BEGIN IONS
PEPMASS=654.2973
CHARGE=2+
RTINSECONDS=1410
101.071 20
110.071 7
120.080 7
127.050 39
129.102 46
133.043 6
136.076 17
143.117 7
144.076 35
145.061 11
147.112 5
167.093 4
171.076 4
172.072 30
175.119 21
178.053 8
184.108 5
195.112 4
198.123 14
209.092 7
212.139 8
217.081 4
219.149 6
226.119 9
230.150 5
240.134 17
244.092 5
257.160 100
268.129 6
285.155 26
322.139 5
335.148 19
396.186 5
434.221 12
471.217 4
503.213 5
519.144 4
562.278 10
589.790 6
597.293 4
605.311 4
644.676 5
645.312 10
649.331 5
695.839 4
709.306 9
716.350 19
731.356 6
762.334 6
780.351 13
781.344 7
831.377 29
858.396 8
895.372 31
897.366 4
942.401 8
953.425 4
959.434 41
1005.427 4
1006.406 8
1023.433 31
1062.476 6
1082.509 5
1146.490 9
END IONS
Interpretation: (cam)-NLQDAM(ox)QVC(cam)R
Chance of being right: 0.80
Next best: something else (0.20)
Peak assignments: imm(Q) = 101.07, imm(C(cam)) = 133.04, a1+ = 144.08, b1+ = 172.07, y1+ = 175.12, int QD = 244.09, a2+ = 257.16, b2-NH3+ = 268.13, b2+ = 285.16, y2+ = 335.15, b3-NH3+ = 396.19, y3+ = 434.22, y8-H2O++ = 503.21, y4+ = 562.28, y5-CH4SO+ = 645.31, y5+ = 709.31, y6-CH4SO+ = 716.35, y6+ = 780.35, y7-CH4SO+ = 831.38, y7+ = 895.37, y8-CH4SO+ = 959.43, y8-H2O+ = 1005.43, y8-NH3+ = 1006.41, y8+ = 1023.43

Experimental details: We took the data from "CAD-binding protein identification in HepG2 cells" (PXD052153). Sampled organism(s): Homo sapiens. The sample: strain: HepG2; material: cell lysate; genotype: stable expression of FLAG-tagged CAD; treatment: pull-down with bait FLAG-CAD; extract: anti-FLAG M2 affinity purification, on-bead tryptic digest. Digestion: trypsin. How were the spectra acquired? On Q Exactive, using HCD.